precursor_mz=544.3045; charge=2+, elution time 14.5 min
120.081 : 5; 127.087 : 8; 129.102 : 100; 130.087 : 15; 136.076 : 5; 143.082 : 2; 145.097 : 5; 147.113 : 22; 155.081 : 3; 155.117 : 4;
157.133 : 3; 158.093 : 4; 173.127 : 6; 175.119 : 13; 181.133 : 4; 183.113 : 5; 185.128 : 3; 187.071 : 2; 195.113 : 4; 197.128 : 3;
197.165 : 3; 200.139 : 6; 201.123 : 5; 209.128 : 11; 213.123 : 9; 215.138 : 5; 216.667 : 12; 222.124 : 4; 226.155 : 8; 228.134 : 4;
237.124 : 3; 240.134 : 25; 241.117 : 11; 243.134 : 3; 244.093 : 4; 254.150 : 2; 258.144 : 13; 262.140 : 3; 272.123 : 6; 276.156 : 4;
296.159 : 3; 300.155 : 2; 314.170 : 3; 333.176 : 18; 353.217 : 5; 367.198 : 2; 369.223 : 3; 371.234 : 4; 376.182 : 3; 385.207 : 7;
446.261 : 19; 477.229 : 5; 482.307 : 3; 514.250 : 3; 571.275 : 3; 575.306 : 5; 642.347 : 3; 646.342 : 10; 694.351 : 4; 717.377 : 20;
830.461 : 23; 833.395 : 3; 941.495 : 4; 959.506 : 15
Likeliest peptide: KEIAAELGEK
How sure: firm
Alternative assignments: -
PTMs: none
Precursor mass error: +2.2 ppm
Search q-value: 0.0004
From protein: Nucleolar protein 9 (Nop9, Q8BMC4)
Organism: Mus musculus
Neutral mass: 1086.594 Da
Order not shown by the fragments: none
Peak identities:
ion	m/z
y1	147.113
y2	276.156
y3	333.176
y4	446.261
y5	575.306
y6	646.342
y7	717.377
y8	830.461
y9	959.506
b2	258.144
b3	371.234
b6	642.347
b9	941.495
y1-H2O	129.102
y1-NH3	130.087
b2-H2O	240.134
b2-NH3	241.117
b3-H2O	353.217
internal AA	143.082
internal IA-CO	157.133
internal IA	185.128
internal GE	187.071
internal EI-CO	215.138
internal EI	243.134
internal AAE	272.123
internal EIA-H2O	296.159
internal ELG	300.155
internal EIA	314.170
internal EIAA	385.207

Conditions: Species sampled: Mus musculus. Protease: trypsin. How were the spectra acquired? On Q Exactive, using HCD.